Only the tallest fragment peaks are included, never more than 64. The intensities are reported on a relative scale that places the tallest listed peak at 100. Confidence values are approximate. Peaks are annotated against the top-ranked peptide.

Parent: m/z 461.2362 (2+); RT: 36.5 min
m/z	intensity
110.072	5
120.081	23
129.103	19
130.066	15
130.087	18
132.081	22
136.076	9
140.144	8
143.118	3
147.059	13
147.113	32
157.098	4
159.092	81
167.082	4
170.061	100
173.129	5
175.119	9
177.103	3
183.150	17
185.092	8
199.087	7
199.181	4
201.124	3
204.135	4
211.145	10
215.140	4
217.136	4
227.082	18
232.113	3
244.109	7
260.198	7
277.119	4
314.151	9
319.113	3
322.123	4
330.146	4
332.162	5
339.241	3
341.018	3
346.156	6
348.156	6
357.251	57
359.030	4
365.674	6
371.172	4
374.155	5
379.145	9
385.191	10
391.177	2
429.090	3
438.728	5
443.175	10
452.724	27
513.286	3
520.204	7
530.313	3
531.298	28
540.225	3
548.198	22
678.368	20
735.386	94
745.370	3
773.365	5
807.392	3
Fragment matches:
* 120.081 = imm(F)
* 129.103 = y1-H2O
* 130.087 = y1-NH3
* 147.113 = y1
* 159.092 = imm(W)
* 183.150 = PI-CO internal
* 211.145 = PI internal
* 244.109 = b2
* 260.198 = y2
* 322.123 = FC(pam) internal
* 339.241 = y3-H2O
* 357.251 = y3
* 379.145 = GFC(pam) internal
* 385.191 = C(pam)PI internal
* 391.177 = b3
* 452.724 = p-NH3 2+
* 513.286 = y4-H2O
* 531.298 = y4
* 678.368 = y5
* 735.386 = y6
Ranking:
#1 WGFC(pam)PIK (prob. 0.90)
Chemical formula: C45H64N10O9S; Bond coverage: 6 of 6; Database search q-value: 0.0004; Taxon: Homo sapiens

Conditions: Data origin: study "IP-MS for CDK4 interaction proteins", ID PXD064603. The sample derives from Homo sapiens. The sample: strain: HEK-293T; material: cells; genotype: Flag-CDK4 overexpression; treatment: anti-Flag immunoprecipitation; time: 48 h after transfection; extract: Flag M2-agarose pull-down, SDS-PAGE. The peptides result from digestion with trypsin. These are HCD spectra acquired on Orbitrap Fusion Lumos.